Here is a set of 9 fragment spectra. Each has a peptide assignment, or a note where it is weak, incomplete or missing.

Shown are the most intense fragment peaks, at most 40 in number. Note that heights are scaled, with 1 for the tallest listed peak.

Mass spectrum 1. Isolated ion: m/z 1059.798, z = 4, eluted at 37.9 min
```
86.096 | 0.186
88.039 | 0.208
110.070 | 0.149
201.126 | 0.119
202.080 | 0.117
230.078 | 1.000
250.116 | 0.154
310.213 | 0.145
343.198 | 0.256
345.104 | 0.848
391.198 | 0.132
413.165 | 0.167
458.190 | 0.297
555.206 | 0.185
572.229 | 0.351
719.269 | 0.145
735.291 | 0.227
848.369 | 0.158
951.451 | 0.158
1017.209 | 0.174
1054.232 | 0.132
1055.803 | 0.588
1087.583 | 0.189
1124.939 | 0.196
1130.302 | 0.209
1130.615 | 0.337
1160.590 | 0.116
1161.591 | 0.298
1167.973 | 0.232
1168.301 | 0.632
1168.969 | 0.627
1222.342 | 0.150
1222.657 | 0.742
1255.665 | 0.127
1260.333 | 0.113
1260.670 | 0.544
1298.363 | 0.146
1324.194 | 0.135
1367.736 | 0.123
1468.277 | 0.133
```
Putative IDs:
- NDDLNYIQTLLTVSLTLHLLQADEHTLPIAADLMTSSR (confidence 60%)
Peak annotations:
| m/z | ion |
|---|---|
| 230.078 | b2 |
| 345.104 | b3 |
| 1168.301 | y32(3+) 13C |
| 572.229 | b5 |
| 1161.591 | y11 |
| 458.190 | b4 |
| 343.198 | internal IQT |
| 1167.973 | y32(3+) |
| 735.291 | b6 |
| 88.039 | imm D |
| 1087.583 | y30(3+) |
| 86.096 | imm L/I |
| 555.206 | b5-NH3 |
| 848.369 | b7 |
| 951.451 | y9 |
| 1222.342 | y33(3+) |
| 110.070 | imm H |
| 391.198 | internal LNY |
| 202.080 | a2 |
| 1260.333 | y34(3+) |

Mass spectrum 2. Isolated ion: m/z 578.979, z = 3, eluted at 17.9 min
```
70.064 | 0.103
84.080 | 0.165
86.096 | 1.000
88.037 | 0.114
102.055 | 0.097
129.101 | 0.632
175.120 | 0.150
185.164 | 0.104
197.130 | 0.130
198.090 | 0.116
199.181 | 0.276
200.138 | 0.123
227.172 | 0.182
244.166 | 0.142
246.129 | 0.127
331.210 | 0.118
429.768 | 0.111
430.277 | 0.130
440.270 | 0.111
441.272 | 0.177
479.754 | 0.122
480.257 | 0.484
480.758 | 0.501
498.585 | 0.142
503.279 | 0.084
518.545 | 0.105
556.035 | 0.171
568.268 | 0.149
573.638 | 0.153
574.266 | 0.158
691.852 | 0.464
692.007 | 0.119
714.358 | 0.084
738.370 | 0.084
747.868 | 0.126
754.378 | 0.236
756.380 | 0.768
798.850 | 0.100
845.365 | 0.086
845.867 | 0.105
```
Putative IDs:
- KVC[Carbamidomethyl]LLSYASLC[Carbamidomethyl]HKR (confidence 60%)
Peak annotations:
| m/z | ion |
|---|---|
| 86.096 | imm L/I |
| 754.378 | y12(2+) |
| 84.080 | imm K-NH3 |
| 175.120 | y1 |
| 440.270 | y3 |

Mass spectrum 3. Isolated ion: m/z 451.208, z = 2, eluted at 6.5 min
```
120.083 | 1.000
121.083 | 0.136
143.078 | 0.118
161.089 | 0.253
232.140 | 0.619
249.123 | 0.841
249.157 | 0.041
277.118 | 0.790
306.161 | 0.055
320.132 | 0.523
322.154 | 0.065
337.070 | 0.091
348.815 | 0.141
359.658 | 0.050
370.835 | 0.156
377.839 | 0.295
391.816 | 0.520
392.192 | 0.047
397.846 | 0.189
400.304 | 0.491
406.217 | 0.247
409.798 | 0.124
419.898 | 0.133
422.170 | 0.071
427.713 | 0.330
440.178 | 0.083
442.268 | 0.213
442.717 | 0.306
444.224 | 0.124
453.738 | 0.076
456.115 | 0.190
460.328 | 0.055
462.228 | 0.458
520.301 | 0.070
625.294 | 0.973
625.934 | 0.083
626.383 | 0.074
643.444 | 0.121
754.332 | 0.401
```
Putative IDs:
- FEYTEGR (confidence 95%)
Elemental formula: C40H56N10O14 | Matched intensity: 51%
Peak annotations:
| m/z | ion |
|---|---|
| 120.083 | imm F |
| 625.294 | y5 |
| 249.123 | a2 |
| 277.118 | b2 |
| 232.140 | y2 |
| 462.228 | y4 |
| 754.332 | y6 |
| 444.224 | y4-H2O |
| 440.178 | b3 |
| 422.170 | b3-H2O |

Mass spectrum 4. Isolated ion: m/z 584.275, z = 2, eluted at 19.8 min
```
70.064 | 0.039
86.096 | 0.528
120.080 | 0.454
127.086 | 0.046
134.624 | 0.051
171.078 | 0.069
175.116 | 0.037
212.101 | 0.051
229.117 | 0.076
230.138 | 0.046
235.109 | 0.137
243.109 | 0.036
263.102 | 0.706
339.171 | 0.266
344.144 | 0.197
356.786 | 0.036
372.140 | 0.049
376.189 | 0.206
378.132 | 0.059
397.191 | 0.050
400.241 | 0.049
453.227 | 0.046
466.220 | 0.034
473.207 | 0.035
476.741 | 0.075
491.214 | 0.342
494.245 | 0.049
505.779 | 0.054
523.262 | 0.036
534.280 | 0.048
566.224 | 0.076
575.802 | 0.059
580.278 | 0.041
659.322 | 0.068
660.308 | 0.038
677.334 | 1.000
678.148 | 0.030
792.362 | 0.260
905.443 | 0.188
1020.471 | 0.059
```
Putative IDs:
- FDIDPGFNSR (confidence 99%)
Elemental formula: C52H74N14O17 | Matched intensity: 83%
Peak annotations:
| m/z | ion |
|---|---|
| 677.334 | y6 |
| 263.102 | b2 |
| 86.096 | imm L/I |
| 120.080 | imm F |
| 491.214 | b4 |
| 339.171 | y6(2+) |
| 792.362 | b7 |
| 376.189 | b3 |
| 344.144 | internal DID |
| 905.443 | y8 |
| 235.109 | a2 |
| 229.117 | internal DI |
| 659.322 | y6-H2O |
| 1020.471 | y9 |
| 453.227 | y8(2+) |
| 580.278 | y5 |
| 70.064 | imm P |
| 660.308 | y6-NH3 |
| 175.116 | y1 |
| 523.262 | y4 |
| 473.207 | b4-H2O |

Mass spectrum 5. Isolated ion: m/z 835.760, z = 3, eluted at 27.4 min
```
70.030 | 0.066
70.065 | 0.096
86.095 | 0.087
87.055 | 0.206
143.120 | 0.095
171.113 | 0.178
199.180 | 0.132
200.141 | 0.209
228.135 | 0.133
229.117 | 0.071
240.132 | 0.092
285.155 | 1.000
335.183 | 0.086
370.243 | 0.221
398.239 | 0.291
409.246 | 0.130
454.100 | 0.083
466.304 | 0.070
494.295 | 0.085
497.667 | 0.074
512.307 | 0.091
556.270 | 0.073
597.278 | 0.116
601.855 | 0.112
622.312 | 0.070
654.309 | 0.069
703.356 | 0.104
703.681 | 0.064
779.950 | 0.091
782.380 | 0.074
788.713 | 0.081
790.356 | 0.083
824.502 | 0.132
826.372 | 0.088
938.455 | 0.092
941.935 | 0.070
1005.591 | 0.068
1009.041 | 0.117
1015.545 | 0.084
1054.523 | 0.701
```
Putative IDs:
- GLNIPLSTLLSSTQSC[Carbamidomethyl]HYSIDAK (confidence 60%)
Peak annotations:
| m/z | ion |
|---|---|
| 285.155 | b3 |
| 1054.523 | y19(2+) |
| 398.239 | b4 |
| 370.243 | a4 |
| 200.141 | y2-H2O |
| 87.055 | imm N |
| 171.113 | b2 |
| 228.135 | internal LN |
| 70.065 | imm P |
| 143.120 | a2 |
| 512.307 | internal PLSTL |
| 86.095 | imm L/I |
| 790.356 | y14-NH3(2+) |
| 229.117 | internal ID |
| 1005.591 | b10-NH3 |

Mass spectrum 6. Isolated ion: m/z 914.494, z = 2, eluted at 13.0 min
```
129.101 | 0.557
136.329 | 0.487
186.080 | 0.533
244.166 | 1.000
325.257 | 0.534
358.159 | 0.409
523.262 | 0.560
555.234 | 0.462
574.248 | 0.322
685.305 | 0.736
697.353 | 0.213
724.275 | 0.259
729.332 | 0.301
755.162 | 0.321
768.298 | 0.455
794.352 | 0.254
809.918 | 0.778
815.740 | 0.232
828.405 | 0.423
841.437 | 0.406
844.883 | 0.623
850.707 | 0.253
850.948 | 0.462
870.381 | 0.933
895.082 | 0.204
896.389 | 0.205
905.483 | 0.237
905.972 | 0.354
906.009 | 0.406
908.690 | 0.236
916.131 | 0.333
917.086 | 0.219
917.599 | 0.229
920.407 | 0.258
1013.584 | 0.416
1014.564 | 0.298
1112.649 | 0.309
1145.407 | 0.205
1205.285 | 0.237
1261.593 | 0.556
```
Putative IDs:
- NTEEVDTEKKSPILPK (confidence 60%)
Peak annotations:
| m/z | ion |
|---|---|
| 244.166 | y2 |
| 129.101 | y1-H2O |
| 1261.593 | b11 |
| 555.234 | b5-H2O |
| 841.437 | b15(2+) |
| 905.972 | p-NH3(2+) |
| 905.483 | p-H2O(2+) |

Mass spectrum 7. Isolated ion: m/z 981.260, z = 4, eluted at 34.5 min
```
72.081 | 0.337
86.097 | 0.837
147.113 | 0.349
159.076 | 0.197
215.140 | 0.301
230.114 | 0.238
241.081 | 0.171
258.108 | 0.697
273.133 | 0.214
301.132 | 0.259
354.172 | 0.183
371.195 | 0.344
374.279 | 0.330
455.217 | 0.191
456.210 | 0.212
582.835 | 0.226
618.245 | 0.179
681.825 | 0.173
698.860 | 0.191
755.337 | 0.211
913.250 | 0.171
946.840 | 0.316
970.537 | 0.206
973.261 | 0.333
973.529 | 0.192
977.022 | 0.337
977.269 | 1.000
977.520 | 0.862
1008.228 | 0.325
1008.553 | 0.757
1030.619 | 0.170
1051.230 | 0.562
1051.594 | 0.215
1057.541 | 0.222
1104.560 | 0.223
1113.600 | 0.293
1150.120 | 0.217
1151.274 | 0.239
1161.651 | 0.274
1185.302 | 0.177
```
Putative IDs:
- [Gln->pyro-Glu]-QELTNWEIAQTVLVALHSSSPTQEVM[Oxidation]EEATLIVKK (confidence 35%)
- [Gln->pyro-Glu]-QELTNWEIAQTVLVALH[Oxidation]SSSPTQEVMEEATLIVKK (confidence 10%)
- [Gln->pyro-Glu]-QELTNW[Oxidation]EIAQTVLVALHSSSPTQEVMEEATLIVKK (confidence 5%)
- [Gln->pyro-Glu]-QELTNWEIAQTVLVALHSSSP[Oxidation]TQEVMEEATLIVKK (confidence 5%)
Localization is not certain.
Peak annotations (best match):
| m/z | ion |
|---|---|
| 977.269 | p-NH3(4+) 13C |
| 977.520 | p-NH3(4+) 13C2 |
| 86.097 | imm L/I |
| 147.113 | y1 |
| 72.081 | imm V |
| 977.022 | p-NH3(4+) |
| 374.279 | y3 |
| 456.210 | internal PTQE |
| 755.337 | b6 |
| 455.217 | b4 |
| 354.172 | b3 |
| 241.081 | b2 |
| 1030.619 | y9 |

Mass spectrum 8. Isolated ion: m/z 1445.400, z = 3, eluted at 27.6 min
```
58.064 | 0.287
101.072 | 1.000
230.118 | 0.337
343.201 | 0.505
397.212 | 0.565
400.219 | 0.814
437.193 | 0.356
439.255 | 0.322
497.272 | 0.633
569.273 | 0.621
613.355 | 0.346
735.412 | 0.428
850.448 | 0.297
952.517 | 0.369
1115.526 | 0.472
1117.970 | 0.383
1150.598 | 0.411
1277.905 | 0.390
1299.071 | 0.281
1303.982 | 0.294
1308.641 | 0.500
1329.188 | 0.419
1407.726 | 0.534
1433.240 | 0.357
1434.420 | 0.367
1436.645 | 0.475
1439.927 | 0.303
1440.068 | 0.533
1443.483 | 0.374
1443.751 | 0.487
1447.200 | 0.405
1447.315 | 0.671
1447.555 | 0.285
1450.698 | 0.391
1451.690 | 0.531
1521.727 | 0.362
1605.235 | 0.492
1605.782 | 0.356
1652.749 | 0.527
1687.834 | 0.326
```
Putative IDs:
- LTQALTGQLSIPIKFEYSNGHVGNLMAPDSVSDDGLNIYR (confidence 60%)
Peak annotations:
| m/z | ion |
|---|---|
| 101.072 | imm Q |
| 400.219 | internal LTGQ |
| 397.212 | b4-NH3 |
| 1451.690 | y13 13C |
| 1652.749 | y15 |
| 343.201 | b3 |
| 1115.526 | y21(2+) |
| 735.412 | y6 |
| 1450.698 | y13 |
| 952.517 | b17(2+) |
| 1521.727 | y14 |
| 850.448 | y7 |

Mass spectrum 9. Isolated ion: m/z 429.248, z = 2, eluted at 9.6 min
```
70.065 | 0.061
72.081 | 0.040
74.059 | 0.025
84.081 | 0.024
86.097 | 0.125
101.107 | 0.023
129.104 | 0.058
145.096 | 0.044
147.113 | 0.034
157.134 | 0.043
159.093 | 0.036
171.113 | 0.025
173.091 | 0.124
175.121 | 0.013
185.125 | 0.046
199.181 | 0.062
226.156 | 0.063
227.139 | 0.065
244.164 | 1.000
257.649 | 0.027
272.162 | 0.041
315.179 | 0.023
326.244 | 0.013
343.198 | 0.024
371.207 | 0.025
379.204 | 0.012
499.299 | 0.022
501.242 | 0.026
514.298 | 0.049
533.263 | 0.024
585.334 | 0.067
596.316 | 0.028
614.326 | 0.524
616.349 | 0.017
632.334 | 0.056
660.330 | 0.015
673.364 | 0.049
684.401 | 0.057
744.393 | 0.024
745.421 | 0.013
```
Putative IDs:
- IAWKDPK (confidence 99%)
Elemental formula: C41H64N10O10 | Matched intensity: 74%
Peak annotations:
| m/z | ion |
|---|---|
| 244.164 | y2 |
| 614.326 | b5 |
| 86.097 | imm L/I |
| 227.139 | y2-NH3 |
| 226.156 | y2-H2O |
| 70.065 | imm P |
| 673.364 | y5 |
| 185.125 | b2 |
| 157.134 | a2 |
| 159.093 | imm W |
| 147.113 | y1 |
| 596.316 | b5-H2O |
| 501.242 | internal AWKD |
| 371.207 | b3 |
| 84.081 | imm K-NH3 |
| 744.393 | y6 |
| 315.179 | internal WK |
| 101.107 | imm K |
| 499.299 | b4 |

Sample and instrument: Digestion was done with trypsin. Fragmented by CID.